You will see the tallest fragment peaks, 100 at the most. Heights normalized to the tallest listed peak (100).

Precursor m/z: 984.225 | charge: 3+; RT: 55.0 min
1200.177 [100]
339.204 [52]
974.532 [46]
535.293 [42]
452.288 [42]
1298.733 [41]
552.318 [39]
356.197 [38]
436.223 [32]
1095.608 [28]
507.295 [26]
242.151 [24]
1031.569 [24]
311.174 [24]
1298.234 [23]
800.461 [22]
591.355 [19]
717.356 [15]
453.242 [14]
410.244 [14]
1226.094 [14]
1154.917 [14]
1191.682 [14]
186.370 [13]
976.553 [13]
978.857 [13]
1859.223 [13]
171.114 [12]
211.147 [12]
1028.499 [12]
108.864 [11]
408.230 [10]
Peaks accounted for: 1200.18: y22^2, 339.20: PIQ internal, 974.53: y18^2, 535.29: b6-NH3, 452.29: PIQL internal, 1298.73: y24^2 isotope, 552.32: b6, 356.20: b4, 436.22: b5-NH3, 242.15: b3, 311.17: NPV internal, 1298.23: y24^2, 591.36: y5, 453.24: b5, 1191.68: y22-NH3^2, 171.11: b2, 211.15: PI internal, 408.23: NPVP internal
Candidates, best first:
1. LGANPVPIQLPIGVEDSFKGIVDLVTMK [0.90]
Molecular formula: C135H224N32O39S
Matched intensity: 72%
Bond coverage: 7 of 27
Protein's organism: Acididesulfobacillus acetoxydans
Precursor neutral mass: 2949.653 Da

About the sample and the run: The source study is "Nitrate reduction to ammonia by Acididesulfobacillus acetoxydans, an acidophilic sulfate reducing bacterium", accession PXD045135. The sample was sourced from Acididesulfobacillus acetoxydans. Conditions of this sample: strain: DSM 29876; material: cells; medium: anoxic basal medium with glycerol and yeast extract; time: mid-exponential phase; treatment: nitrate as electron acceptor (20 mM nitrate). Proteolytic enzyme: trypsin. Instrument used: Orbitrap Exploris 480. Fragmentation used: HCD.